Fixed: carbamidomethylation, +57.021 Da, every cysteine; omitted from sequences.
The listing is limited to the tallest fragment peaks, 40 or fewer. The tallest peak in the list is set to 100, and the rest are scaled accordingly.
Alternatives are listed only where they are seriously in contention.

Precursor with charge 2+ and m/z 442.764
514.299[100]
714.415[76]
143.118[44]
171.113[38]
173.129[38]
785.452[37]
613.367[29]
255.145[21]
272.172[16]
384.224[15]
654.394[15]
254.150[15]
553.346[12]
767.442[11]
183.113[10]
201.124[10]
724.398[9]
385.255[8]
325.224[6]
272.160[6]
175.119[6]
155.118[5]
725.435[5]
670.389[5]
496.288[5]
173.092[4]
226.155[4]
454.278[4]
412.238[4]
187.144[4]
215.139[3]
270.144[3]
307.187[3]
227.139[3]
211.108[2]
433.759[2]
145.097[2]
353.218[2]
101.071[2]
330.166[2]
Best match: ATVVEIPR
ID confidence: 99%
Other possibilities: n/a
Formula: C39H69N11O12 | Calculated monoisotopic mass: 883.5127 Da | Explained intensity: 32% | Bonds covered: 6 of 7 | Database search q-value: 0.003 | Protein's organism: Homo sapiens | Observed mass: 883.513 Da
Assignments:
514.299[100] <y4+>
714.415[76] <none>
143.118[44] <none>
171.113[38] <none>
173.129[38] <none>
785.452[37] <none>
613.367[29] <none>
255.145[21] <y2-NH3+>
272.172[16] <y2+>
384.224[15] <none>
654.394[15] <none>
254.150[15] <b3-H2O+>
553.346[12] <none>
767.442[11] <none>
183.113[10] <none>
201.124[10] <none>
724.398[9] <none>
385.255[8] <y3+>
325.224[6] <none>
272.160[6] <b3+>
175.119[6] <y1+>
155.118[5] <none>
725.435[5] <none>
670.389[5] <none>
496.288[5] <y4-H2O+>
173.092[4] <b2+>
226.155[4] <none>
454.278[4] <none>
412.238[4] <none>
187.144[4] <none>
215.139[3] <none>
270.144[3] <none>
307.187[3] <y5++>
227.139[3] <none>
211.108[2] <none>
433.759[2] <parent-H2O++>
145.097[2] <a2+>
353.218[2] <b4-H2O+>
101.071[2] <none>
330.166[2] <none>

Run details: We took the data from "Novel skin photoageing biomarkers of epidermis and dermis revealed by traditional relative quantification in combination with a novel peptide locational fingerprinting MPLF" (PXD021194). The sample originates from Homo sapiens. Peptides were generated by digestion with trypsin. Tandem mass spectra were obtained on Q Exactive.